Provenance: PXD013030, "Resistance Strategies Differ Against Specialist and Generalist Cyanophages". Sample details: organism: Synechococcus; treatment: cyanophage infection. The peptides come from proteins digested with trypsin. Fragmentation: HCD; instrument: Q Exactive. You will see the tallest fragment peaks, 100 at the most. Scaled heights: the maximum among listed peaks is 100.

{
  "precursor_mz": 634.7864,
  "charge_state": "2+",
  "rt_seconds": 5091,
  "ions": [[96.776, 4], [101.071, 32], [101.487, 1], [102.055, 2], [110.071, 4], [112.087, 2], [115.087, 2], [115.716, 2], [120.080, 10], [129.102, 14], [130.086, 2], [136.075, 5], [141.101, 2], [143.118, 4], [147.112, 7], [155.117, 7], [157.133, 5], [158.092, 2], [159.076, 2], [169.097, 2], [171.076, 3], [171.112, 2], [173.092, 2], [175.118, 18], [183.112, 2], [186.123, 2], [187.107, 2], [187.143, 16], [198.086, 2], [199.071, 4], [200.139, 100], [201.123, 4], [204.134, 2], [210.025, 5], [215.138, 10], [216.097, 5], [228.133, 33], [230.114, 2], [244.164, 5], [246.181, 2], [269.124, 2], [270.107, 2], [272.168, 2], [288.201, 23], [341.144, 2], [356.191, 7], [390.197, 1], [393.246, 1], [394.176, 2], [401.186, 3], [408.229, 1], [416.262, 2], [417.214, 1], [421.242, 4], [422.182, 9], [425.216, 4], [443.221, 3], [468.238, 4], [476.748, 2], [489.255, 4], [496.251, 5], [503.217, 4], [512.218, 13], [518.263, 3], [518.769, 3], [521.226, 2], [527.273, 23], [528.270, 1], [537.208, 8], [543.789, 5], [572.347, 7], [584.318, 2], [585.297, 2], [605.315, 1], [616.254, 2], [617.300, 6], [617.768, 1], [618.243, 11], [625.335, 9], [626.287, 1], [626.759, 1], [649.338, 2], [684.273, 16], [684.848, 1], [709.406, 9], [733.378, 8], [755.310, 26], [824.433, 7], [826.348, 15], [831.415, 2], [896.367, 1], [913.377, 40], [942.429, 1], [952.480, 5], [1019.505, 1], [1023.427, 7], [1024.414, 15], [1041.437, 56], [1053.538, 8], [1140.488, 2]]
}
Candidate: [Carbamidomethyl]-AVQSAAFDC[Carbamidomethyl]SR (favoured)
Peak labels: 101.07 -> a1, 112.09 -> immonium R-NH3, 120.08 -> immonium F, 158.09 -> y1-NH3, 159.08 -> int. SA, 175.12 -> y1, 198.09 -> int. QS-H2O, 200.14 -> a2, 216.10 -> int. QS, 228.13 -> b2, 230.11 -> int. SAA, 356.19 -> b3, 422.18 -> y3, 425.22 -> b4-H2O, 443.22 -> b4, 496.25 -> b5-H2O, 512.22 -> y9-H2O++, 521.23 -> y9++, 537.21 -> y4, 585.30 -> b6, 684.27 -> y5, 755.31 -> y6, 826.35 -> y7, 913.38 -> y8, 1023.43 -> y9-H2O, 1024.41 -> y9-NH3, 1041.44 -> y9